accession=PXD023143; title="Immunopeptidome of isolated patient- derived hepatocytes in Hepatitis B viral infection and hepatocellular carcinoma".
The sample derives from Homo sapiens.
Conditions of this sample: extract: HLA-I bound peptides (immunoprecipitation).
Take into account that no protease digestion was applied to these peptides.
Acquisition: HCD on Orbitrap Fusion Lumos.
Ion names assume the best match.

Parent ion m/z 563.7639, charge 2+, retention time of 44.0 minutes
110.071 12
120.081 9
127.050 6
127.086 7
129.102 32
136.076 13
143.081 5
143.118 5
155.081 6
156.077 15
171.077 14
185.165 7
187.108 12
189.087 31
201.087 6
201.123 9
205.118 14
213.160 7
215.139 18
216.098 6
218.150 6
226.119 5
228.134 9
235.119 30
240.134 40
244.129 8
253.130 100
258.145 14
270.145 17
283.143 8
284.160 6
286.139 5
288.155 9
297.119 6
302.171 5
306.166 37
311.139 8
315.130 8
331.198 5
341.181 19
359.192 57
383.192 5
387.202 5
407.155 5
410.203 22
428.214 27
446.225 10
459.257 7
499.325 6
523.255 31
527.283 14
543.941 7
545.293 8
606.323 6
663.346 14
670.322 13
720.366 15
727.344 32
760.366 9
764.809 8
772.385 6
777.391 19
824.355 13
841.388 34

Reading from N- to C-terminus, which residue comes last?
K, lysine.

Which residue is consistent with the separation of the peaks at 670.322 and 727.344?
Gap of 57.022 observed, consistent with residue mass 57.021 for glycine (G).

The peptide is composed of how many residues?
A total of 11 residues.

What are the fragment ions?
| m/z | ion |
|---|---|
| 218.150 | y2 |
| 523.255 | y5 |
| 670.322 | y6 |
| 727.344 | y7 |
| 841.388 | y8 |
| 286.139 | b3 |
| 129.102 | y1-H2O |
| 201.123 | y2-NH3 |
| 459.257 | y5-CH4SO |
| 606.323 | y6-CH4SO |
| 663.346 | y7-CH4SO |
| 777.391 | y8-CH4SO |
| 824.355 | y8-NH3 |
| 258.145 | a3 |
| 120.081 | imm F |

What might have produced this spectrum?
{"GDINGFSAM(ox)AK": "secure"}

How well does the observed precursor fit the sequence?
That is an error of +0.7 ppm, since the calculated m/z is 563.7635.

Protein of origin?
Alpha-aminoadipic semialdehyde synthase, mitochondrial (AASS, Q9UDR5), residues 862 to 872.

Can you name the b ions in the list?
b3.

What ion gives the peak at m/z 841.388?
The ion observed at m/z 841.388 is y8. It represents the last 8 residues (NGFSAMAK), charge 1+.